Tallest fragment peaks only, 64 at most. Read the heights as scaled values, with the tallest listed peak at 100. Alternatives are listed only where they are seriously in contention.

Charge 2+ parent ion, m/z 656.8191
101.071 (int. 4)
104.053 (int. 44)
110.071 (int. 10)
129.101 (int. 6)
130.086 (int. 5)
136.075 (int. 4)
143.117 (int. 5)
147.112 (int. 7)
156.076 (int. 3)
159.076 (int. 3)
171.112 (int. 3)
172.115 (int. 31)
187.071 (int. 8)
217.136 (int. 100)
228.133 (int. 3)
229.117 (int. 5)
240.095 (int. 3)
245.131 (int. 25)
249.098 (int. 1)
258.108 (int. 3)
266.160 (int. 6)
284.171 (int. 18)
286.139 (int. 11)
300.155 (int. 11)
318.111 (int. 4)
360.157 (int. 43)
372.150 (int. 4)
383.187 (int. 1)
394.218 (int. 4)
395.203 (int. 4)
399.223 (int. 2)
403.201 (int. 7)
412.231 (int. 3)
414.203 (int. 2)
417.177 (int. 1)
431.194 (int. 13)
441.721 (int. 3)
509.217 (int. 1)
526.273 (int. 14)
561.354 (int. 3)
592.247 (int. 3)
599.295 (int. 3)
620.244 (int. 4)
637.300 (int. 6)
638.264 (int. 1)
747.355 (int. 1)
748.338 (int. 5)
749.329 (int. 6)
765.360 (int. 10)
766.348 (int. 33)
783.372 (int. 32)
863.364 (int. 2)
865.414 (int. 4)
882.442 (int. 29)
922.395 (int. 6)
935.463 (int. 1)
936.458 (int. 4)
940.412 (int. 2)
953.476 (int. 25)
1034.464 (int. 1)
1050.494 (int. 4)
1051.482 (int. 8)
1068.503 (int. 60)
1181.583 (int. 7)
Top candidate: MLDAVQENQHK [99%]
Mods: none | Theoretical neutral mass: 1311.6241 Da | Mass error: -0.4 ppm | Share of listed intensity explained: 88% | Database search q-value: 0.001 | Protein: Caveolae-associated protein 2 (CAVIN2, O95810) | Protein's organism: Homo sapiens | Precursor neutral mass: 1311.624 Da | Cleavage: one end was not made by the enzyme | Order taken from the database: Q6-E7
Identified fragments:
mz,ion
101.07,imm(Q)
104.05,imm(M)
110.07,imm(H)
129.10,y1-18
130.09,y1-17
143.12,int(AV-28)
147.11,y1
159.08,int(DA-28)
171.11,int(AV)
187.07,int(DA)
217.14,a2
228.13,int(VQ)
229.12,int(LD)
240.10,int(QE-18)
245.13,b2
258.11,int(QE)
266.16,y2-18
284.17,y2
286.14,int(DAV)
300.16,int(LDA)
360.16,b3
372.15,int(QEN)
383.19,y6-18^2+
394.22,y3-18
395.20,y3-17
399.22,int(LDAV)
403.20,a4
412.23,y3
431.19,b4
441.72,y7^2+
526.27,y4
637.30,y5-18
765.36,y6-18
766.35,y6-17
783.37,y6
865.41,y7-17
882.44,y7
935.46,y8-18
936.46,y8-17
953.48,y8
1050.49,y9-18
1051.48,y9-17
1068.50,y9
1181.58,y10

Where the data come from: Species: Homo sapiens. The sample: strain: peripheral blood mononuclear cells; material: whole cell lysate; extract: affinity pull-down on immobilised UNC0965 (biotinylated UNC0638). The sample was digested using trypsin. Measured on Q Exactive. Fragment m/z values are singly charged equivalents where a charge could be assigned, and as recorded otherwise.